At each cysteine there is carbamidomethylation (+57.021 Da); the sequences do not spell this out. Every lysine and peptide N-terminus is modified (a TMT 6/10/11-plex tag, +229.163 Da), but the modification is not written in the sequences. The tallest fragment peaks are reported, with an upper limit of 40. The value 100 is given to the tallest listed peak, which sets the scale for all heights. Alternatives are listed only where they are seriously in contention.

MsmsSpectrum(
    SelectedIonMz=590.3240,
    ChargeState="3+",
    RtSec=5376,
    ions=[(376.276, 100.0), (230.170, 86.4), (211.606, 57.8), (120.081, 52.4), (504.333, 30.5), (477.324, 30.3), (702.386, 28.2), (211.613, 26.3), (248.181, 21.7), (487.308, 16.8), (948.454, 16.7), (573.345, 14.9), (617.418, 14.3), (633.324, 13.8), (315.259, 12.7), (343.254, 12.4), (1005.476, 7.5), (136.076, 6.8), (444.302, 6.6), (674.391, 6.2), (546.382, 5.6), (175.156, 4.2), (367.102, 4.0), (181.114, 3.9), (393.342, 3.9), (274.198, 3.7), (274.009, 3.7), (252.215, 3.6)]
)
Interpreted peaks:
376.276  y1 +K
504.333  y2 +Q
617.418  y3 +L
343.254  b1 +I
444.302  b2 +T
573.345  b3 +E
702.386  b4 +E
948.454  b6 +MD
1005.476  b7 +G
487.308  y2-NH3
315.259  a1
674.391  a4
120.081  immonium F
230.170  intact tag
Shortlist:
1. ITEEMDGFLQK (0.99)
Molecular formula: C73[13C]8H131N15[15N]2O24S; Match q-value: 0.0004; Source protein: Phosphomannomutase 2 (Pmm2, Q9Z2M7); Species: Mus musculus; Neutral mass: 1767.950 Da; Stretches of unproven order: M5-D6

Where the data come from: The sample derives from Mus musculus. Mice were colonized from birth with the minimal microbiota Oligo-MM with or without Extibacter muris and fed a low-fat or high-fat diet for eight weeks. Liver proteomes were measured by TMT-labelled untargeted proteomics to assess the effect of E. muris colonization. Sample details: material: liver. The protein sample was treated with trypsin for digestion. These spectra were measured on Q Exactive HF.